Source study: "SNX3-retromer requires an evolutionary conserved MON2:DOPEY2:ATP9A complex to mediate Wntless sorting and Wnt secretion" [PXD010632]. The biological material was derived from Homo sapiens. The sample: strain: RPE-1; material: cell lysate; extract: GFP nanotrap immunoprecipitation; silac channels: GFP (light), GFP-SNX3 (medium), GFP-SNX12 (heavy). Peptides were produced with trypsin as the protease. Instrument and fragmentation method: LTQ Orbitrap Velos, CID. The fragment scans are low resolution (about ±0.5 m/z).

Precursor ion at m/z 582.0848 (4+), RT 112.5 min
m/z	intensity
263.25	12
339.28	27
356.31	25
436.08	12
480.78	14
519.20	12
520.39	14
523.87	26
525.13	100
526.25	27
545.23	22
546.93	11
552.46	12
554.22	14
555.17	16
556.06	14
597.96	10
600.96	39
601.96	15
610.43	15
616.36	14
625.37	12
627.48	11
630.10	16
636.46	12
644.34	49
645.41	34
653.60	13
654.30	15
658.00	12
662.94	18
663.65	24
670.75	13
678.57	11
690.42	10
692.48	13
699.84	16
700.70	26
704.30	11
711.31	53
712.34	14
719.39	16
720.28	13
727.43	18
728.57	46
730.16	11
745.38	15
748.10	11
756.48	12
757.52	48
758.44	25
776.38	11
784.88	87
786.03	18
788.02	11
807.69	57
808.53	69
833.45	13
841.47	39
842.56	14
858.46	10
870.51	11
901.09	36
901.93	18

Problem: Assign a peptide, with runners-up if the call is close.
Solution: K(+4)GEILVIIEK(+4)PEEQWWSAR(+6)
Assignment confidence: 0.99

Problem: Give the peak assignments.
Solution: {"339.28": "y3", "525.13": "y4", "526.25": "y4 isotope", "545.23": "b5", "597.96": "y9++", "600.96": "b15+++", "644.34": "b6", "711.31": "y5", "712.34": "y5 isotope", "728.57": "y11++", "757.52": "b7", "758.44": "b7 isotope", "784.88": "y12++", "807.69": "b14++", "841.47": "y13++", "870.51": "b8", "901.09": "b15++"}